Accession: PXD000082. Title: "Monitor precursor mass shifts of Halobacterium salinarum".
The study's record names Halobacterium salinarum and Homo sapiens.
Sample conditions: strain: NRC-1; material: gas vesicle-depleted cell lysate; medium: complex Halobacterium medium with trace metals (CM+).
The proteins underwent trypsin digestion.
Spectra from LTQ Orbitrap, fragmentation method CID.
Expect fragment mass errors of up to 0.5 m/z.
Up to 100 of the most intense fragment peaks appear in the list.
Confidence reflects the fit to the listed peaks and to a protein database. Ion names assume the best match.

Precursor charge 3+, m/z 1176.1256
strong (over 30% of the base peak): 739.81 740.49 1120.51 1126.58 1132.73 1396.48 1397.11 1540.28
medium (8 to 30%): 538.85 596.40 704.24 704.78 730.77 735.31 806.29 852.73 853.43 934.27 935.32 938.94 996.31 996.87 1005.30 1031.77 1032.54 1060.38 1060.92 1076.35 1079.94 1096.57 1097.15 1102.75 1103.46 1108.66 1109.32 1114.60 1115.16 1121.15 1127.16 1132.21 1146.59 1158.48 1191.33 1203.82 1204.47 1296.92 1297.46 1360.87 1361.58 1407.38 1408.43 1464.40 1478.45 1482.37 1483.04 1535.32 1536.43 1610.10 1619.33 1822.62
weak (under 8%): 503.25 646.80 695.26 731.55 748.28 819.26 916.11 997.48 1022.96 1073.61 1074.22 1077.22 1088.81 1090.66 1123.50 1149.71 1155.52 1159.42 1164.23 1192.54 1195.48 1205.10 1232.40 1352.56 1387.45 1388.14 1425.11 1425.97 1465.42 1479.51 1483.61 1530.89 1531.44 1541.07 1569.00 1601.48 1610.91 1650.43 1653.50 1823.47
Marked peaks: 503.25: b10^2+ | 538.85: b11^2+ | 596.40: b12^2+ | 646.80: b13^2+ | 704.24: b14^2+ | 735.31: y8 | 739.81: b15^2+ | 748.28: b7 | 806.29: y9 | 819.26: b8 | 852.73: b17^2+ | 934.27: y10 or b9 | 938.94: b19^2+ | 996.31: b20^2+ | 1005.30: b10 | 1022.96: b21-H2O^2+ | 1031.77: b21^2+ | 1060.38: b22^2+ | 1076.35: b11 | 1077.22: b11 13C | 1079.94: b23-H2O^2+ or b34^3+ | 1088.81: b23^2+ | 1120.51: y12 | 1132.73: b36^3+ | 1146.59: b24^2+ | 1191.33: b12 | 1203.82: b25^2+ | 1232.40: b26^2+ | 1296.92: b27^2+ | 1360.87: b28^2+ | 1387.45: b29-H2O^2+ | 1396.48: b29^2+ | 1407.38: y15 or b14 | 1425.11: b30^2+ | 1464.40: y16 | 1465.42: y16 13C | 1478.45: b15 | 1479.51: b15 13C | 1483.04: b31^2+ | 1535.32: y17 | 1536.43: y17 13C | 1540.28: b32^2+ | 1610.10: b34-H2O^2+ | 1619.33: b34^2+ | 1650.43: y18 | 1822.62: y20 | 1823.47: y20 13C
Candidates, best first: {"SDHAEHAADAADTDAPEGDDAGGDDGEQAGDDGTSAL": "confident"}
Modifications: none; Molecular formula: C136H200N42O69; Error: +3.3 ppm; Cleavages seen: 25 of 36; From protein: Protein GrpE (grpE, Q9HRY0); Protein's organism: Halobacterium salinarum; Measured neutral mass: 3525.355 Da; Termini: one end was not made by the enzyme